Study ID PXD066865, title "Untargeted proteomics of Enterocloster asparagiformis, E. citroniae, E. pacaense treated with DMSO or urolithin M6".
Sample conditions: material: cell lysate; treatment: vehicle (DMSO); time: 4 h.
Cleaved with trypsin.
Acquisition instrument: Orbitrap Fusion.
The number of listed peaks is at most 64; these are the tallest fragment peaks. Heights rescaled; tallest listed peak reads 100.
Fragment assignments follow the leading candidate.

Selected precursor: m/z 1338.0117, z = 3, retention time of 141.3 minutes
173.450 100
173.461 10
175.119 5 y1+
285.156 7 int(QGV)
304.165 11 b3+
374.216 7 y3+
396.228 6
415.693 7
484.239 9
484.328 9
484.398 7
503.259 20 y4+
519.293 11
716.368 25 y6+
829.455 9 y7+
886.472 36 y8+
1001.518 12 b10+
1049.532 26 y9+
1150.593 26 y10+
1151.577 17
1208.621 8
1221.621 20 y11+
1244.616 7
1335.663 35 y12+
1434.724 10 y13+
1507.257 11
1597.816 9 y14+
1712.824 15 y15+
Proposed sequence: VGFVGGQEINPIKLGSSGFQQGVDYVNATYGLNVEAQR 0.90
Elemental formula: C178H275N49O57
Calculated mass: 4011.0126 Da
Bond coverage: 15 of 37
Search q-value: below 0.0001
Source protein: Basic membrane protein (CLOSTASPAR_02179, C0CYV2)
Protein's organism: [Clostridium] asparagiforme
Neutral mass: 4011.013 Da
Stretches of unproven order: V1-F3, V4-N10, P11-V23, N33-V34, A36-Q37